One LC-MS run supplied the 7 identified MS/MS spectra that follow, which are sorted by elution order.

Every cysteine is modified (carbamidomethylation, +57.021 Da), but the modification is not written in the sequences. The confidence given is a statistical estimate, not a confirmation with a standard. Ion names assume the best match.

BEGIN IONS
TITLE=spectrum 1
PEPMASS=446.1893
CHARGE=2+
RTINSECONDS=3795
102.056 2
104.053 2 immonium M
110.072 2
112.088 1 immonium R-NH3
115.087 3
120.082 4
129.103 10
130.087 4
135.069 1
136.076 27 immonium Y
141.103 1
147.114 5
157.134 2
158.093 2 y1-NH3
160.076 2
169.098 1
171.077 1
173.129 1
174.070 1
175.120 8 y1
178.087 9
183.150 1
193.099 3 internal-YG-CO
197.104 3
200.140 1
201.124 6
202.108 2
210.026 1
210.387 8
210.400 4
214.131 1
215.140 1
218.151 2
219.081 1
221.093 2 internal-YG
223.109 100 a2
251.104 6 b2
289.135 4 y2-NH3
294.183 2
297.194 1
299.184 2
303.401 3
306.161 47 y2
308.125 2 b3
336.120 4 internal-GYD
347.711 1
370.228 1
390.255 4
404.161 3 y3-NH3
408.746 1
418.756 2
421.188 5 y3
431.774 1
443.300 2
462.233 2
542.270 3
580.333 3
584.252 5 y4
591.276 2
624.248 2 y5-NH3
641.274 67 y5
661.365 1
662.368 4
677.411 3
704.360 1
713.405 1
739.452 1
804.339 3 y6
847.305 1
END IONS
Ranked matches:
- SYGYDMR - 99%
PTMs: none | Formula: C38H54N10O13S | Error: +5.4 ppm | Backbone bonds with an ion: 6 of 6 | Protein match: NADH dehydrogenase [ubiquinone] 1 alpha subcomplex subunit 10, mitochondrial (ND-42, P91929) | Protein positions: 123-129 | Observed mass: 890.364 Da | Specificity: one end was not made by the enzyme

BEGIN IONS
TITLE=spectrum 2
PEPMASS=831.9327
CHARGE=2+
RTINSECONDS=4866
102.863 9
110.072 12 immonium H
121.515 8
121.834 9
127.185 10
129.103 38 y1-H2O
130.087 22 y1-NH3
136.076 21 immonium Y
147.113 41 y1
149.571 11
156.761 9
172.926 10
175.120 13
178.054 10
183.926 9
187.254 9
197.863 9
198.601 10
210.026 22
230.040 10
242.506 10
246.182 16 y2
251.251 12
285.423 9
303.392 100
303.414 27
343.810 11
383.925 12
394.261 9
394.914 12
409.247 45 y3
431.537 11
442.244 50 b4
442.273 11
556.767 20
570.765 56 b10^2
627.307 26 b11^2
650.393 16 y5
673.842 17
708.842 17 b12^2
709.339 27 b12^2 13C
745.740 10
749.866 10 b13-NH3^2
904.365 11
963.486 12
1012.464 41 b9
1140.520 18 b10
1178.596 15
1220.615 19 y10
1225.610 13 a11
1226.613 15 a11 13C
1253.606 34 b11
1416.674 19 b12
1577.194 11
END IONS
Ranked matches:
- RLGDFGHNDQIYVK with an M+1 precursor - 90%
PTMs: none | Formula: C74H112N22O22 | Backbone bonds with an ion: 6 of 13 | Protein match: Nitrilase and fragile histidine triad fusion protein NitFhit (NitFhit, O76464) | Protein positions: 416-429 | Observed mass: 1661.851 Da (M+1 peak)

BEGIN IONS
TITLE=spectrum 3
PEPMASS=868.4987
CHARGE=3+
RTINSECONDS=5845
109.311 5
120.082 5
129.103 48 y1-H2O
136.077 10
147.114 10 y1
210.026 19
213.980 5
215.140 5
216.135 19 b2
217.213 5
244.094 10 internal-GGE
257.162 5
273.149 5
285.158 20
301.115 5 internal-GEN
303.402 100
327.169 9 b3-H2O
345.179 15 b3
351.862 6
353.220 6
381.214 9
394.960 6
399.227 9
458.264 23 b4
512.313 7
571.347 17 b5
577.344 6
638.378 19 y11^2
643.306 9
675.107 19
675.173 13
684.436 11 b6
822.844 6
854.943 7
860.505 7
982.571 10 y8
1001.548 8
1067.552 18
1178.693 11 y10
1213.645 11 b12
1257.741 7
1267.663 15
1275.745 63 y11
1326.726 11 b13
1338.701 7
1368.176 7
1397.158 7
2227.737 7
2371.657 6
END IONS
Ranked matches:
- SKEIIITAGGENIPPVHIENTIKK with an M+2 precursor - 90%
PTMs: none | Formula: C116H197N31O36 | Backbone bonds with an ion: 10 of 23 | Protein match: Very long-chain-fatty-acid--CoA ligase bubblegum (bgm, Q9V3S9) | Protein positions: 511-534 | Observed mass: 2602.474 Da (M+2 peak)

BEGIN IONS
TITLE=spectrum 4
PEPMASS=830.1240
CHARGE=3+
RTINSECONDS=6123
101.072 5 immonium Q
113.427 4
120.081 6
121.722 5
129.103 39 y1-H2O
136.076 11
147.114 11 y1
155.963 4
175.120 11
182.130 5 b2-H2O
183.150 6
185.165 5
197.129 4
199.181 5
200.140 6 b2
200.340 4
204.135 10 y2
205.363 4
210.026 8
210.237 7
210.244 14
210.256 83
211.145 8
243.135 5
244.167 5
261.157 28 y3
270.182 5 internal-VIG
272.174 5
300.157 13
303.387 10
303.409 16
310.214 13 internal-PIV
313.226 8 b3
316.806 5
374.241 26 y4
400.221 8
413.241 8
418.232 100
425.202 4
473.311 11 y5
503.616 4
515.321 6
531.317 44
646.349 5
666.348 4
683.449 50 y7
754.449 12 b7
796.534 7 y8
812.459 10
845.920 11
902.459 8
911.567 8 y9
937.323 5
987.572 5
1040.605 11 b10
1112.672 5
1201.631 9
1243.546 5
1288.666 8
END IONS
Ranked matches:
- KALEQALKGTASSCEDIPIVIGGK with an M+3 precursor - 99%
PTMs: only the fixed ones | Formula: C107H185N29O36S | Backbone bonds with an ion: 12 of 23 | Protein match: Multifunctional fusion protein (P5CDh1, Q8T3P0) | Protein positions: 57-80 | Observed mass: 2487.350 Da (M+3 peak)

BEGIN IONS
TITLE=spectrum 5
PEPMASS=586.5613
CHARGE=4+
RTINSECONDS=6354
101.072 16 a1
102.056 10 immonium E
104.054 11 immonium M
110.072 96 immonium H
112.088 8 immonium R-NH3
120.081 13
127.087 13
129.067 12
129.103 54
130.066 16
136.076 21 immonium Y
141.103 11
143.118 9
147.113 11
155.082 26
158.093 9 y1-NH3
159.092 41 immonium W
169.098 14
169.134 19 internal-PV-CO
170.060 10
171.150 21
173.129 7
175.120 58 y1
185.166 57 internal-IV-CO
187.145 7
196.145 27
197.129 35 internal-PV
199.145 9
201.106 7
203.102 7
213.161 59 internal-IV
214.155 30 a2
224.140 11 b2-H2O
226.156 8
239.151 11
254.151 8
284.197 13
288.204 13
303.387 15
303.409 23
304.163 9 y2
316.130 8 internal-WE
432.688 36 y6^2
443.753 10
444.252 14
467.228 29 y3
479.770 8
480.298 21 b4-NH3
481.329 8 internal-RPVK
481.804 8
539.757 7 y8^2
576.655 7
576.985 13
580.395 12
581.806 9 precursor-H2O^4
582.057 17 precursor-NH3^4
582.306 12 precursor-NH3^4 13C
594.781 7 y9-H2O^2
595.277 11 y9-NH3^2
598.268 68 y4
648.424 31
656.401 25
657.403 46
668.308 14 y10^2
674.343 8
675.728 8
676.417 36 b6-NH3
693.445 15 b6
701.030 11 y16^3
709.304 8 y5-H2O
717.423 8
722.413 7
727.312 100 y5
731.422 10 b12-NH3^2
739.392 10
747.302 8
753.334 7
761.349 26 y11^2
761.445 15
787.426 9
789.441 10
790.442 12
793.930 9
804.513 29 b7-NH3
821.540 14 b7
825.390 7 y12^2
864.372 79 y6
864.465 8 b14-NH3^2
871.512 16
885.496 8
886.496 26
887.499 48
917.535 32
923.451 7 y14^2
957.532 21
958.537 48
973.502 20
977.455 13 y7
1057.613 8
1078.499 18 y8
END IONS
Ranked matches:
- QIVRPVKWEQTLHEMYER with an M+1 precursor - 99%
PTMs: none | Formula: C105H164N30O29S | Backbone bonds with an ion: 13 of 17 | Protein match: Probable malonyl-CoA-acyl carrier protein transacylase, mitochondrial (beg, Q8T3L6) | Protein positions: 324-341 | Observed mass: 2342.216 Da (M+1 peak)

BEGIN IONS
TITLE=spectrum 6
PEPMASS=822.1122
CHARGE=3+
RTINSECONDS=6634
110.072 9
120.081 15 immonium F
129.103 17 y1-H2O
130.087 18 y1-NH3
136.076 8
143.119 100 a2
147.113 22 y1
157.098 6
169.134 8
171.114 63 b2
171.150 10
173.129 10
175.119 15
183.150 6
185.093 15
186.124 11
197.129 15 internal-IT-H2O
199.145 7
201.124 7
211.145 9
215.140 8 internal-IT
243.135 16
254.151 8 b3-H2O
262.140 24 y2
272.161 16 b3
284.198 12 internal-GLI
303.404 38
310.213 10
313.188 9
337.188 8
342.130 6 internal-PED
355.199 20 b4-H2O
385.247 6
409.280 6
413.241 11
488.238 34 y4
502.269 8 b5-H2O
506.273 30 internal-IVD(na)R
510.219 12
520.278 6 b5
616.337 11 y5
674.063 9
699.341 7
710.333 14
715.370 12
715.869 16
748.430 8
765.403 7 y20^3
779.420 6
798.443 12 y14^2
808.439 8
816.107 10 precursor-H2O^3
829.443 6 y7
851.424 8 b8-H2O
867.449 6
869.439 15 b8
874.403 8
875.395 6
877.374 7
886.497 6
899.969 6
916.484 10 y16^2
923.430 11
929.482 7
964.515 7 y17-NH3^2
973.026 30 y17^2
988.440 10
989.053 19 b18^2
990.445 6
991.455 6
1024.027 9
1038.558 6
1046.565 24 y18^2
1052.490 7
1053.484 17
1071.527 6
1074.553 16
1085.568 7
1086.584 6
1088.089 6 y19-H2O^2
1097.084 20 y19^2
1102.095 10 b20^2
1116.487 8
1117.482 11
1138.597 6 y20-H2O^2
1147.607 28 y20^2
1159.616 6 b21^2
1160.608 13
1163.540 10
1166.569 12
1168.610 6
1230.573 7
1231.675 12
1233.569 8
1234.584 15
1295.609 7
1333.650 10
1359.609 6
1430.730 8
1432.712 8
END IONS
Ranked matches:
- GITTFIVDRETPGLIVNKPEDK with a sodium ion in place of a proton (+21.982 Da) (unlocalised) - 90%
Observed mass: 2463.315 Da

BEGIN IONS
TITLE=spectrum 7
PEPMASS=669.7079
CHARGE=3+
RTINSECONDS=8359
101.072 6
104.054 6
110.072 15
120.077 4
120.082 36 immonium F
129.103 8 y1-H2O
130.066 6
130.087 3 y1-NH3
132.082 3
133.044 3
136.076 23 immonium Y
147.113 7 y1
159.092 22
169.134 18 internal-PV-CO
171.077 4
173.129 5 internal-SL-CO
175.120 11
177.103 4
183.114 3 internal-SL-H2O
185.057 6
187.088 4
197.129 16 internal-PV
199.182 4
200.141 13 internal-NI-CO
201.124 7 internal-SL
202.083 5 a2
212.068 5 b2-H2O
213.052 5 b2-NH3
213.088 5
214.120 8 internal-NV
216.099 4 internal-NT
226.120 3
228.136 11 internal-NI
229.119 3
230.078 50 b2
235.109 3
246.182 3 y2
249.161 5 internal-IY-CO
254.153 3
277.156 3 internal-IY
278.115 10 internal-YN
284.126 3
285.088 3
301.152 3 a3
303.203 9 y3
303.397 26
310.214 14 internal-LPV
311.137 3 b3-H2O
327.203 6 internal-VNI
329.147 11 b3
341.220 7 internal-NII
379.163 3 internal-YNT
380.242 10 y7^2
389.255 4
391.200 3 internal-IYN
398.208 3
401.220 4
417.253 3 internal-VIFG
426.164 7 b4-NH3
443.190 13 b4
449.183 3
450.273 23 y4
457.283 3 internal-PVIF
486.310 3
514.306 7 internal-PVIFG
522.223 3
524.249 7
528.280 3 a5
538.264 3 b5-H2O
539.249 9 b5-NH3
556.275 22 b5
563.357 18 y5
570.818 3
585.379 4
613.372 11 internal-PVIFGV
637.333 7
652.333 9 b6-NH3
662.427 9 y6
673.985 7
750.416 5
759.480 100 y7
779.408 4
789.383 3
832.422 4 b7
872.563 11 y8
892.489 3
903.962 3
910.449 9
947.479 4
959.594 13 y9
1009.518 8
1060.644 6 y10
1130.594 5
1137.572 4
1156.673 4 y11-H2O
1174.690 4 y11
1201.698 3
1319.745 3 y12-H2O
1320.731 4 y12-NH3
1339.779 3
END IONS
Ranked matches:
- DNVNIIYNTSLPVIFGVK with an M+1 precursor - 99%
PTMs: none | Formula: C93H148N22O27 | Backbone bonds with an ion: 15 of 17 | Protein match: Sulfide:quinone oxidoreductase, mitochondrial (Sqor, Q9VZF6) | Protein positions: 225-242 | Observed mass: 2006.102 Da (M+1 peak)

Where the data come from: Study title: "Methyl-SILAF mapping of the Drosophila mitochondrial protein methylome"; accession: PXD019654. Sample: Drosophila melanogaster. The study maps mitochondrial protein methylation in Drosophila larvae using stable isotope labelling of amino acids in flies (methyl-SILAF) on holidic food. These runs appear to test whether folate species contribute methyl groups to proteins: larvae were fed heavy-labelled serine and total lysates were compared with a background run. Digestion enzyme: trypsin. The technique used to fragment the peptides was HCD.